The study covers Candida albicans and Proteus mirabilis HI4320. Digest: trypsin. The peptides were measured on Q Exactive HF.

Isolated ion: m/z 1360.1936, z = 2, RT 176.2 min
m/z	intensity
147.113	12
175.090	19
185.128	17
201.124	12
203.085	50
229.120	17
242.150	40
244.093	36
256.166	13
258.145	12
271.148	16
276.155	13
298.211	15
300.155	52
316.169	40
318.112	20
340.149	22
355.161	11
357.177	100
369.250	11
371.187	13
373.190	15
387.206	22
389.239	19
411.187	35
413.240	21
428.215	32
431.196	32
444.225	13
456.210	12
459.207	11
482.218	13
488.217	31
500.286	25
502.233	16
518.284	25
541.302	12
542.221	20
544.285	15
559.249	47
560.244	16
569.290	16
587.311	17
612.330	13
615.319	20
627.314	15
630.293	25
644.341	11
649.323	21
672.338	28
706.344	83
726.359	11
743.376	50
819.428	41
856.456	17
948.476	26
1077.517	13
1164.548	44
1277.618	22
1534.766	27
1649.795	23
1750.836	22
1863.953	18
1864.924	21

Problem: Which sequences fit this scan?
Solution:
  AMLQDIAILTN(deam)GTVISEEIGMELEK: high

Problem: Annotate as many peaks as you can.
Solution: 147.113 -> y1+, 175.090 -> a2+, 185.128 -> IA internal, 201.124 -> TV internal, 203.085 -> b2+, 229.120 -> DI internal, 242.150 -> LQ internal, 244.093 -> QD internal, 258.145 -> y2-H2O+, 276.155 -> y2+, 298.211 -> IAI internal, 300.155 -> DIA internal, 316.169 -> b3+, 318.112 -> GME internal, 357.177 -> LQD internal, 373.190 -> MLQ internal, 389.239 -> y3+, 413.240 -> DIAI internal, 428.215 -> QDIA internal, 431.196 -> EIGM internal, 444.225 -> b4+, 459.207 -> ISEE internal, 488.217 -> MLQD internal, 518.284 -> y4+, 559.249 -> b5+, 644.341 -> a6+, 649.323 -> y5+, 672.338 -> b6+, 706.344 -> y6+, 743.376 -> b7+, 819.428 -> y7+, 856.456 -> b8+, 948.476 -> y8+, 1077.517 -> y9+, 1164.548 -> y10+, 1277.618 -> y11+, 1534.766 -> y14+, 1649.795 -> y15+, 1750.836 -> y16+

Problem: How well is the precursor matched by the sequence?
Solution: The theoretical value, m/z 1360.1926, yields a relative error of +0.7 ppm.